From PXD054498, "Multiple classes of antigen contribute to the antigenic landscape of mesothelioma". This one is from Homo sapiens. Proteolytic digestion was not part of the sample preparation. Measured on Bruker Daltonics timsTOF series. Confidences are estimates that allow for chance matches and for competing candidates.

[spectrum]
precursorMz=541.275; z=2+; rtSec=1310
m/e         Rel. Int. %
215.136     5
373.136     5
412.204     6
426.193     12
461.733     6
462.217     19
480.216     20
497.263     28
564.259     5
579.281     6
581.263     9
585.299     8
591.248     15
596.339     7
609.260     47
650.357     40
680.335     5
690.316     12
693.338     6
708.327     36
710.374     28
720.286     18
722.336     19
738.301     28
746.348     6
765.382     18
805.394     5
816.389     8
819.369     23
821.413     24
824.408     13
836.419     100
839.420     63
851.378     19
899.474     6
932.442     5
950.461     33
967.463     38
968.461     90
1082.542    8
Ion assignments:
mz,ion
215.136,a2
373.136,internal EEN
426.193,b7²⁺
480.216,internal ENVH
497.263,y4
596.339,y5
693.338,y6-NH3
710.374,y6
722.336,b6
821.413,y7-H2O
839.420,y7
851.378,b7
932.442,b8-H2O
950.461,b8
968.461,y8
Peptide matches:
1. LEENVHEVL - 0.99
Elemental formula: C47H76N12O17
Taxon: Homo sapiens
Measured neutral mass: 1080.535 Da
Another precursor seems to contribute: IMADIRAQY, charge 2, m/z 540.77; its peaks: y5 650.357, y6 765.382, y7 836.419, b8 899.474, y8 967.463